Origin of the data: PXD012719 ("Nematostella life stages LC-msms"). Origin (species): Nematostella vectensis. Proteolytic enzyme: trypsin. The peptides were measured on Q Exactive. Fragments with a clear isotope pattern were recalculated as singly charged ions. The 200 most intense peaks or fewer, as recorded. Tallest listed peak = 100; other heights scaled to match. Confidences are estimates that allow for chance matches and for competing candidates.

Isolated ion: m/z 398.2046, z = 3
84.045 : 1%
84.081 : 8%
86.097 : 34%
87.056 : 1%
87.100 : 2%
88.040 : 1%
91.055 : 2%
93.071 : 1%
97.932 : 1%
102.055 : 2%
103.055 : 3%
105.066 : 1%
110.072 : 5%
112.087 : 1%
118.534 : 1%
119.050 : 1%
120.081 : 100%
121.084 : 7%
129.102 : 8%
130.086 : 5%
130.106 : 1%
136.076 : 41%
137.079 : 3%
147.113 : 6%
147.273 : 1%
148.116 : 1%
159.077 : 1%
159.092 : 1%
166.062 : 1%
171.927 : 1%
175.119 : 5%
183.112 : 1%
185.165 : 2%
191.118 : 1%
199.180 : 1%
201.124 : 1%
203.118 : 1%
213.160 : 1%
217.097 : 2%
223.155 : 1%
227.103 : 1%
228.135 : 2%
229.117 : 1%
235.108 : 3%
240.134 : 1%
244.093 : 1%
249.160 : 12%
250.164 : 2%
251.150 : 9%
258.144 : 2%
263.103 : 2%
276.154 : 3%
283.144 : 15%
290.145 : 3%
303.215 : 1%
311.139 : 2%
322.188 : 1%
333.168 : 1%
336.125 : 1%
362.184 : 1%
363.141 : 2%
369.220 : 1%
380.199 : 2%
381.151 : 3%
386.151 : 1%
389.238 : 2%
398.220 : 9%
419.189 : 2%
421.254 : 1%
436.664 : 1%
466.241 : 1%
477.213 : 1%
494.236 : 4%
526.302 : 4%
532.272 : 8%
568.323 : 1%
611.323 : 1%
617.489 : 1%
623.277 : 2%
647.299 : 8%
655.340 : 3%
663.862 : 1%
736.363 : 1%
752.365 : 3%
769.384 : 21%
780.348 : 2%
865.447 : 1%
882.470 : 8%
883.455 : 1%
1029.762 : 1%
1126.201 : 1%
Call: FYINEHLEK, probability 99%
Bond coverage: 7 of 8 | From protein: RNA-splicing ligase RtcB homolog (v1g198406, A7RKF6) | Position in protein: 36-44 | Protein's organism: Nematostella vectensis | Order not fixed by the main ion series: F1-Y2
What each peak is: 120.081 -> Imm-F, 136.076 -> Imm-Y, 86.097 -> Imm-L/I, 769.384 -> y6, 283.144 -> a2, 251.150 -> internal-HL, 129.102 -> y1-18, 882.470 -> y7, 84.081 -> Imm-K-17, 121.084 -> Imm-F isotope, 147.113 -> y1, 130.086 -> y1-17, 110.072 -> Imm-H, 526.302 -> y4, 494.236 -> internal-INEH, 381.151 -> internal-NEH, 276.154 -> y2, 137.079 -> Imm-Y isotope, 655.340 -> y5, 752.365 -> y6-17, 311.139 -> b2, 102.055 -> Imm-E, 363.141 -> internal-NEH-18, 87.100 -> Imm-L/I isotope, 258.144 -> y2-18, 389.238 -> y3, 228.135 -> internal-IN, 865.447 -> y7-17, 87.056 -> Imm-N, 84.045 -> Imm-E-18, 130.106 -> y1-18 isotope, 223.155 -> internal-HL-28, 148.116 -> y1 isotope, 244.093 -> internal-NE